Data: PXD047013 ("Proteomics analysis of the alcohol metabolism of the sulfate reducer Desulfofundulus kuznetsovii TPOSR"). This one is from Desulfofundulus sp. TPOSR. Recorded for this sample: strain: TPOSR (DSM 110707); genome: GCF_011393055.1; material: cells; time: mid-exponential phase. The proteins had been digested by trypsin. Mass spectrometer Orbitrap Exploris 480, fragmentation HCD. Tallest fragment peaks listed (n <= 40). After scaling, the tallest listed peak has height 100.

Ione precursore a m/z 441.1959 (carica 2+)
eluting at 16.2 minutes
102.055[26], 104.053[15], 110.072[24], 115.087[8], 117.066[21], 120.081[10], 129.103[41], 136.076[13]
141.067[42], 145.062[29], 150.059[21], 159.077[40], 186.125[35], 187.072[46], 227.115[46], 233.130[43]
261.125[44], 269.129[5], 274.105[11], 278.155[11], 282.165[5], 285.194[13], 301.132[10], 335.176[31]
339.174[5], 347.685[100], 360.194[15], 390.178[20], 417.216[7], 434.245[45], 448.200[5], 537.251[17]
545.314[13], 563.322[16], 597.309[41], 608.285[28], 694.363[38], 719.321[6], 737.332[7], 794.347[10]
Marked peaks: y2 +HA (227.115), y3 +Y (390.178), y4 +F (537.251), y4^2 (269.129), y5 +A (608.285), y6 +E (737.332), y7 +G (794.347), b2 +SG (145.062), b3 +E (274.105), y6-H2O (719.321), a2 (117.066), internal FYH (448.200), E immonium (102.055), H immonium (110.072), F immonium (120.081), Y immonium (136.076)
Sequences that fit:
#1 SGEAFYHA	99%
PTMs: none | Formula: C40H52N10O13 | Error: +6.5 ppm | Backbone bonds with an ion: 6 of 7 | Protein: NAD(P)-dependent iron-only hydrogenase catalytic subunit (SAMN02745219_02958, A0A1M6KRP4) | Neutral mass: 880.377 Da